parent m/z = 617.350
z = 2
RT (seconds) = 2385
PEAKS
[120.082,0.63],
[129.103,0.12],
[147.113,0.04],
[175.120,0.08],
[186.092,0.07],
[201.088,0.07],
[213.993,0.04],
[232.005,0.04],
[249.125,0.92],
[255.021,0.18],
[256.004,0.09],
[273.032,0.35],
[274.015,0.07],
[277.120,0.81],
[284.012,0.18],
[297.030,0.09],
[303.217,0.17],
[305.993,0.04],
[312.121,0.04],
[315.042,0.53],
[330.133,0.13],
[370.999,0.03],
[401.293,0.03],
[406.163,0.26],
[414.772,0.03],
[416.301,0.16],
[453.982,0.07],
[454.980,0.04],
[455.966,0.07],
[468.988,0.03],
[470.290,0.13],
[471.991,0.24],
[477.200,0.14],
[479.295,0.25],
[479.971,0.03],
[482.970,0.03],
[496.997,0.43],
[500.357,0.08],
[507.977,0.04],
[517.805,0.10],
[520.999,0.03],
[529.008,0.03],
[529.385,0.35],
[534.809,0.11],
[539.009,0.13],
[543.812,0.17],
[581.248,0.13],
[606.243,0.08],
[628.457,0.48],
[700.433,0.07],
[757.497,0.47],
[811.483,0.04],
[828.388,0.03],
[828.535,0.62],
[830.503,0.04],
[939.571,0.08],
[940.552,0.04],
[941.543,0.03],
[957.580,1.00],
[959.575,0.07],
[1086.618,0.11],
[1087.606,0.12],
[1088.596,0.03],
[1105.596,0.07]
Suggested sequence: FEEAEVIIRK
Estimated probability: 99%
Lower-ranked matches: none
Share of listed intensity explained: 66%
Protein match: Organic cation/carnitine transporter 2 (SLC22A5, O76082)
Protein positions: 290-299
Organism: Homo sapiens
Order not shown by the fragments: none
Peaks accounted for: 147.113: y1, 303.217: y2, 416.301: y3, 529.385: y4, 628.457: y5, 757.497: y6, 828.535: y7, 414.772: y7++, 957.580: y8, 479.295: y8++, 1086.618: y9, 543.812: y9++, 277.120: b2, 406.163: b3, 477.200: b4, 606.243: b5, 129.103: y1-H2O, 939.571: y8-H2O, 940.552: y8-NH3, 470.290: y8-H2O++, 534.809: y9-H2O++, 249.125: a2, 201.088: internal-EA, 312.121: internal-EEA-H2O, 330.133: internal-EEA, 120.082: immonium F

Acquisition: This sample is of Homo sapiens origin. Protein digestion was performed with trypsin. Method used for fragmentation: HCD.